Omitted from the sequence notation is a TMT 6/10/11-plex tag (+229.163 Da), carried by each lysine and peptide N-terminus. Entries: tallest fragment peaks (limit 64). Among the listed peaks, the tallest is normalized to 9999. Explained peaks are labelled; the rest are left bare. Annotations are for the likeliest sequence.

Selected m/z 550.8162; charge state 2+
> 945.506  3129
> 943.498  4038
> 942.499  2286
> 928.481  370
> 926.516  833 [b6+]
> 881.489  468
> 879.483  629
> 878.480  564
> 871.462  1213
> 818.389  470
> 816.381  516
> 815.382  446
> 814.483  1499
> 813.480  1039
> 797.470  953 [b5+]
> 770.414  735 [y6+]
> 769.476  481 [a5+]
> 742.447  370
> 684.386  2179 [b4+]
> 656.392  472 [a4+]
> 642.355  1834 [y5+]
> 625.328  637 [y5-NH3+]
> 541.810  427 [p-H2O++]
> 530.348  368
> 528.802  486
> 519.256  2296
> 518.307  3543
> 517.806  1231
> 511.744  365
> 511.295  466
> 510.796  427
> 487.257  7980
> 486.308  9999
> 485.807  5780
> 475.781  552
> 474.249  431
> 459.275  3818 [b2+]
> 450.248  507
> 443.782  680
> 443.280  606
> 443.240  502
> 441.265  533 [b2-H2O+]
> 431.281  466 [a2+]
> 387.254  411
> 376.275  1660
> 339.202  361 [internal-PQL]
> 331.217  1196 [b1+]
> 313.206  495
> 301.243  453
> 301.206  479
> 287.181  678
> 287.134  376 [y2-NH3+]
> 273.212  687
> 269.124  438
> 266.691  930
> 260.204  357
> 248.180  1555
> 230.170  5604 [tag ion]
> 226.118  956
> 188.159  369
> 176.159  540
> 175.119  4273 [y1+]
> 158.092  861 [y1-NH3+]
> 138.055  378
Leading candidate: TQPQLER
Posterior probability: 98%
Theoretical neutral mass: 1099.6189 Da
Error: -0.9 ppm
Share of listed intensity explained: 29%
Observed mass: 1099.618 Da
Order not fixed by the main ion series: P3-Q4

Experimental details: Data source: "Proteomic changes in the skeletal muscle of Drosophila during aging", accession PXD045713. Organism: Drosophila melanogaster. Conditions of this sample: run type: fraction series; strain: w1118; material: thorax (skeletal muscle), male; mixed conditions: age 1 week and 8 weeks; fraction: 4. The peptides result from digestion with trypsin. Instrument: Orbitrap Fusion, HCD.